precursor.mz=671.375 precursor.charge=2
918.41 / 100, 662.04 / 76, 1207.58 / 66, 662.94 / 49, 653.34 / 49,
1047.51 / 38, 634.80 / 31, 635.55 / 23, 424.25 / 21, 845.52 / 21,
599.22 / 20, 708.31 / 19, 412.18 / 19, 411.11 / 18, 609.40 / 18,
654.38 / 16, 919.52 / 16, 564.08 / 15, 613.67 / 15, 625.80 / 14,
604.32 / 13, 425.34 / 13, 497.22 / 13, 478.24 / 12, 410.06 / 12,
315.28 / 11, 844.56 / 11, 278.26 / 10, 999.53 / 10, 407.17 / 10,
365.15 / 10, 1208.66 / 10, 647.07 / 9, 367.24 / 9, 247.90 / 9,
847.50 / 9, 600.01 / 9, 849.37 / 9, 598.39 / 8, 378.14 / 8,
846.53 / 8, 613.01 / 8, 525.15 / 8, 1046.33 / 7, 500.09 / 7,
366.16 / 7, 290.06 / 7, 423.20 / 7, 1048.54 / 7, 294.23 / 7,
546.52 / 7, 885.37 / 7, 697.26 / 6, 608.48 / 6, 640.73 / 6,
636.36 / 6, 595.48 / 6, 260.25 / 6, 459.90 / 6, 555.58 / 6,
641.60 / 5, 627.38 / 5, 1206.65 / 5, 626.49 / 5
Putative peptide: K[Label:13C(6)]C[Carbamidomethyl]EPIVMTVPR[Label:13C(6)] - 99%
Bonds covered: 8 of 10
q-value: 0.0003
Species: Mus musculus
Precursor neutral mass: 1340.735 Da
Stretches of unproven order: T8-V9, P10-R11
Peaks accounted for: 260.25 -> y2-H2O | 278.26 -> y2 | 367.24 -> b6++ | 407.17 -> b3-NH3 | 411.11 -> y7++ | 424.25 -> b3 | 459.90 -> y8++ | 478.24 -> y4 | 604.32 -> y10++ | 609.40 -> y5 | 662.04 -> prec-H2O++ | 708.31 -> y6 | 847.50 -> b7-NH3 | 918.41 -> y8 | 919.52 -> y8 13C | 1047.51 -> y9 | 1048.54 -> y9 13C | 1207.58 -> y10 | 1208.66 -> y10 13C

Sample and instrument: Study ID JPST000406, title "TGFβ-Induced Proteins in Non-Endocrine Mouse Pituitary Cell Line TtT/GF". The sample under study is from Mus musculus. Conditions of this sample: strain: TtT/GF; material: cultured cells; silac mix: vehicle (light) and TGFβ (heavy); fraction: fraction 21. Protein digestion was performed with trypsin. Acquired on LTQ Orbitrap. Expect fragment mass errors of up to 0.5 m/z.